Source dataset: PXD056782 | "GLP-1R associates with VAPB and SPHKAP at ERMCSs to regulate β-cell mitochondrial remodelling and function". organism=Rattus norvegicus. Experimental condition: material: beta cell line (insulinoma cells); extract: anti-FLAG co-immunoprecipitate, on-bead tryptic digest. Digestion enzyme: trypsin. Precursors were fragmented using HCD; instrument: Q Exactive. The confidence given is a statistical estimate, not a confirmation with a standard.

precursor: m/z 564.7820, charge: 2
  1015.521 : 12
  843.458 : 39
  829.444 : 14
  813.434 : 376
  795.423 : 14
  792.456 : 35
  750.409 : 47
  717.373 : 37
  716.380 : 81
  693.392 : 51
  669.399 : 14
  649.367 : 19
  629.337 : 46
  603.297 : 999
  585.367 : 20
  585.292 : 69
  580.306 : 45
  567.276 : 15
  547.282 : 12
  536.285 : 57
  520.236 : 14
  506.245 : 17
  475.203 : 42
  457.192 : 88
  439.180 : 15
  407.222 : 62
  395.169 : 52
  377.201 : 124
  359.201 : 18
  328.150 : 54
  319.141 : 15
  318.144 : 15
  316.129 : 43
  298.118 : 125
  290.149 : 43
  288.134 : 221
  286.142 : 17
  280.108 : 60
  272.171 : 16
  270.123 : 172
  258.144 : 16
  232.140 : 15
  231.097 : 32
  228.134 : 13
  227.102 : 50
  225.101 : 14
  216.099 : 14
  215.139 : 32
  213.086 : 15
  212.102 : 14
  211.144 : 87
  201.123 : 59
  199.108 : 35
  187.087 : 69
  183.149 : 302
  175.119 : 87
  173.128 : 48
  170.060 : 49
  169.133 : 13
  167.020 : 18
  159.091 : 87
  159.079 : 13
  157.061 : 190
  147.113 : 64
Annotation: 147.113 y1 | 377.201 y3 | 506.245 y4 | 603.297 y5 | 716.380 y6 | 813.434 y7 | 407.222 y7(2+) | 316.129 b2 | 258.144 y2-18 | 585.292 y5-18 | 795.423 y7-18 | 298.118 b2-18 | 395.169 b3-18 | 288.134 a2 | 183.149 PI-28 internal | 199.108 PE-28 internal | 211.144 PI internal | 213.086 ET-18 internal | 227.102 PE internal | 231.097 ET internal | 328.150 PET internal | 457.192 PETE internal | 159.091 immonium W
Assignment: EWPIPETEK
Chance of being right: 0.99
Calculated monoisotopic mass: 1127.5499 Da
Backbone bonds with an ion: 6 of 8
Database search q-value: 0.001
Measured neutral mass: 1127.549 Da
Order not fixed by the main ion series: E1-W2, T7-E8